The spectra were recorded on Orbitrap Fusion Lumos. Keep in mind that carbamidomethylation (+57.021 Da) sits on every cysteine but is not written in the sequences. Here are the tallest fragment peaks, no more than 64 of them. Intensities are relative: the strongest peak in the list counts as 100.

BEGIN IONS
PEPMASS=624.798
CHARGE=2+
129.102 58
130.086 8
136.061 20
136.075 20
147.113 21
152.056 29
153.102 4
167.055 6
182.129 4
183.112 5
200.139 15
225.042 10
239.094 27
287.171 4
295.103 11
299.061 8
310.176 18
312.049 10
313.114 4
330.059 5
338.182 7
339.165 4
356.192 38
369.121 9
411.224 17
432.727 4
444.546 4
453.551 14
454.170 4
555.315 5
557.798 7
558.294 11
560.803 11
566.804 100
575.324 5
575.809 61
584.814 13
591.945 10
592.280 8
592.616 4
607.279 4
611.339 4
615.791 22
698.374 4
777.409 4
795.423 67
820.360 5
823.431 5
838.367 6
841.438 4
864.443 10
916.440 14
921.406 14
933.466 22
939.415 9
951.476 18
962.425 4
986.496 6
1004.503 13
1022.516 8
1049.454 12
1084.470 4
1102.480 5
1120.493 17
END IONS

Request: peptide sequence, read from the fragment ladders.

The precursor ion at m/z 624.798 carries charge 2+, so its neutral mass is 1247.581 Da.

Series: y; read from: C-terminus; start: water plus a proton (19.018):
y1 147.113: +128.095 = K
y2 310.176: +163.063 = Y
y3 411.224: +101.048 = T
y5 611.339: +200.115 = a mass that would fit L/I + S, or T + V
y6 698.374: +87.035 = S
y7 795.423: +97.049 = P
y8 962.425: +167.002 = S(+79.97)
y9 1049.454: +87.029 = S
y10 1120.493: +71.039 = A
Spacing between the final y ion and MH+: 128.10 = K

The b ions, taken from the N-terminus, build up from a proton (1.007):
b2 200.139: +199.132 = a mass that would fit A + K
b3 287.171: +87.032 = S
b4 454.170: +166.999 = S(+79.97)
b(n) 838.367: +384.197 = a gap, not read here
b(n) 939.415: +101.048 = T
b(n) 1102.480: +163.065 = Y
Last b ion to MH+ minus water: 128.10 = K

From these steps alone: KASS[+79.9663]PS[gap 200.115]TYK.

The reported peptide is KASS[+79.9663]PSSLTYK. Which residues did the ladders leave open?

200.115 Da is SL, whose residues add up to 200.116.
Peptide mass: 1247.580 Da (calculated).

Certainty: 99%
Fragment assignments: 147.113: y1; 310.176: y2; 411.224: y3; 611.339: y5; 698.374: y6; 795.423: y7; 962.425: y8; 1049.454: y9; 1120.493: y10; 200.139: b2; 287.171: b3; 454.170: b4; 838.367: b8; 939.415: b9; 1102.480: b10; 129.102: y1-H2O; 130.086: y1-NH3; 777.409: y7-H2O; 864.443: y8-H3PO4; 432.727: y8-H3PO4++; 951.476: y9-H3PO4; 1022.516: y10-H3PO4; 182.129: b2-H2O; 183.112: b2-NH3; 356.192: b4-H3PO4; 820.360: b8-H2O; 841.438: b9-H3PO4; 921.406: b9-H2O; 1004.503: b10-H3PO4; 1084.470: b10-H2O; 575.809: precursor-H3PO4++; 615.791: precursor-H2O++; 136.075: Y immonium